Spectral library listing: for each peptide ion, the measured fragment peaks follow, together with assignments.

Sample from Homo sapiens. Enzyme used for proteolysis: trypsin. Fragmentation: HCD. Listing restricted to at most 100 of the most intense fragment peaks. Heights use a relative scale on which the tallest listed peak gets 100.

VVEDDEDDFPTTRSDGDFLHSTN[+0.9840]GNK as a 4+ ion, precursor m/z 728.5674
101.071 3.55;
102.055 13.46 <immonium E>;
110.071 15.92 <immonium H>;
120.081 19.41 <immonium F>;
129.102 18.92 <y_1-H2O>;
130.087 6.56 <y_1-NH3>;
136.076 4.72;
147.113 21.33 <y_1>;
167.486 3.74;
171.149 100.00 <a_2>;
185.165 20.69;
199.072 6.58;
199.144 52.69 <b_2>;
201.124 7.95 <internal VE-CO>;
213.159 3.74;
227.066 7.71 <internal ED-H2O>;
229.119 4.46 <internal VE>;
235.109 4.21;
245.075 5.15 <internal ED>;
312.354 3.45;
318.176 20.91 <y_3>;
319.183 3.55;
328.185 4.18 <b_3>;
333.659 7.53;
342.092 17.54 <internal EDD-H2O>;
349.068 3.18;
360.102 5.52 <internal EDD>;
371.149 4.16;
380.175 6.07;
383.190 4.35;
433.202 6.58 <y_4>;
480.229 7.65;
505.241 4.63;
509.752 5.72 <y_9²⁺>;
534.254 4.94 <y_5>;
570.242 5.22;
578.262 6.09;
578.762 6.55;
596.779 4.50;
610.941 4.40;
611.328 6.08;
616.948 15.34;
617.290 6.37;
618.342 8.20;
619.332 5.28;
621.280 26.44 <y_6>;
665.640 5.41 <y_18³⁺>;
665.977 24.02;
675.793 16.89;
679.970 4.44;
684.295 5.22;
695.378 4.82;
698.296 5.33;
702.328 4.66;
717.412 22.05;
718.407 6.87;
743.322 4.63;
758.342 8.44 <y_7>;
760.378 4.50;
766.357 14.50;
816.484 6.49;
823.677 6.59 <y_22³⁺>;
829.358 12.54;
829.862 15.12;
862.040 4.98 <y_23³⁺>;
862.356 8.67;
886.415 5.42;
893.693 6.35;
894.403 6.98;
899.047 5.57;
899.370 12.60;
899.701 23.73;
905.026 14.94 <y_24³⁺>;
906.389 5.34;
911.127 4.27;
915.920 5.70 <y_17-NH3²⁺>;
917.523 6.28;
924.436 36.25 <y_17²⁺>;
924.931 45.73 <y_17²⁺ isotope>;
938.445 8.20;
950.433 6.81;
985.953 28.81;
989.444 5.62 <y_18-NH3²⁺>;
997.958 14.49 <y_18²⁺>;
998.458 19.67 <y_18²⁺ isotope>;
1047.428 5.83;
1055.970 14.07;
1104.483 6.02 <y_20-NH3²⁺>;
1112.982 6.96 <y_20²⁺>;
1293.026 5.13;
2406.316 5.18;
2856.786 6.72
Certainty: 0.98